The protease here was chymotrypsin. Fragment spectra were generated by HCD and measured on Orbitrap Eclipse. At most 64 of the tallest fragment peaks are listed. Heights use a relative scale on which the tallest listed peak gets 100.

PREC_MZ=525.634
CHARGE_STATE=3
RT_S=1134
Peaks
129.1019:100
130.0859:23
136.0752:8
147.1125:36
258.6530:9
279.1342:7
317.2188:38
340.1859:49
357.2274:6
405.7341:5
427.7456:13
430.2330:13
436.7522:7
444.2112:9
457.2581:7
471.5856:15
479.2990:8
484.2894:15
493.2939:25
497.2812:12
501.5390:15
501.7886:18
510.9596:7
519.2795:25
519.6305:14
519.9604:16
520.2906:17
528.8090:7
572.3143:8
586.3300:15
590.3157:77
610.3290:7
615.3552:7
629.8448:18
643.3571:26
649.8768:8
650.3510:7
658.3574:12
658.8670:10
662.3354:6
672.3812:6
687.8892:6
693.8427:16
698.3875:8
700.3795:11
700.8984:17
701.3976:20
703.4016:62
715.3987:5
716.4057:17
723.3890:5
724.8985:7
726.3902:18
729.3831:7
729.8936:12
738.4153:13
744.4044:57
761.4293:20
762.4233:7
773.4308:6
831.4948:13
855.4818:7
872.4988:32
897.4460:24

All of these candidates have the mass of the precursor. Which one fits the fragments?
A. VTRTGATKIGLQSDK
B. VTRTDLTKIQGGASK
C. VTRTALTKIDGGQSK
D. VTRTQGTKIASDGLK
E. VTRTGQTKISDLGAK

Option: D; peptide: VTRTQGTKIASDGLK. b and y ions with a match: 7 for A, 4 for B, 4 for C, 18 for D and 12 for E.

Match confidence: near certain, 99%
Labelled peaks:
mz,ion
129.1019,y1-H2O
130.0859,y1-NH3
147.1125,y1
317.2188,y3
357.2274,b3
427.7456,b8-H2O++
436.7522,b8++
484.2894,b9-H2O++
493.2939,b9++
519.2795,y5
519.6305,p-H2O+++
519.9604,p-NH3+++
520.2906,p-NH3+++ iso1
528.8090,b10++
572.3143,y6-H2O
586.3300,b5
590.3157,y6
615.3552,a6
629.8448,b12++
643.3571,b6
658.3574,b13++
687.8892,y13++
703.4016,y7
716.4057,a7
726.3902,b7-H2O
729.8936,y14-NH3++
738.4153,y14++
744.4044,b7
831.4948,y8
855.4818,b8-NH3
872.4988,b8